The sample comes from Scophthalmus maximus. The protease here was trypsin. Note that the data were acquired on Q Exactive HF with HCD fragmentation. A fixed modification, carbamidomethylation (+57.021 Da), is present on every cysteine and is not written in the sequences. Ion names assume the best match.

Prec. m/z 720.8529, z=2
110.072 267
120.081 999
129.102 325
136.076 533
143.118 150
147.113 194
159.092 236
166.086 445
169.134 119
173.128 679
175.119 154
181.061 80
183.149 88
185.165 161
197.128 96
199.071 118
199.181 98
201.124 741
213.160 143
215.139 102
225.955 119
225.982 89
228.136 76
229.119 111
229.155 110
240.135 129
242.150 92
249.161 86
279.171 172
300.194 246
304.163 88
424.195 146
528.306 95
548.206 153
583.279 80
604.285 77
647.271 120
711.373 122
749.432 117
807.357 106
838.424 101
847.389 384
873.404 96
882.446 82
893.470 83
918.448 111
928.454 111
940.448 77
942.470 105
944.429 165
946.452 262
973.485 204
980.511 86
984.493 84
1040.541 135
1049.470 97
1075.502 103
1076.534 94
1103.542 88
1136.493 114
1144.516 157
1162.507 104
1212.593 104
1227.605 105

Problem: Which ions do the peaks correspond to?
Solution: y1 +F at 166.086, y2 +L at 279.171, b2 +TV at 201.124, b3 +V at 300.194, b5 +VE at 528.306, b8 +M(ox)GD at 847.389, b9 +V at 946.452, b10 +E at 1075.502, b11 +S at 1162.507, b9-H2O at 928.454, b11-H2O at 1144.516, a2 at 173.128, internal VE at 229.119, immonium F at 120.081

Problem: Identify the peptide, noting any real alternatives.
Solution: TVVVEM(ox)GDVESLF
Confidence in the match: 0.99

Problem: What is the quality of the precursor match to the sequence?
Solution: The expected m/z is 720.8500, making the error +4.1 ppm.

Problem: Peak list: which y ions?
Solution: y1 and y2.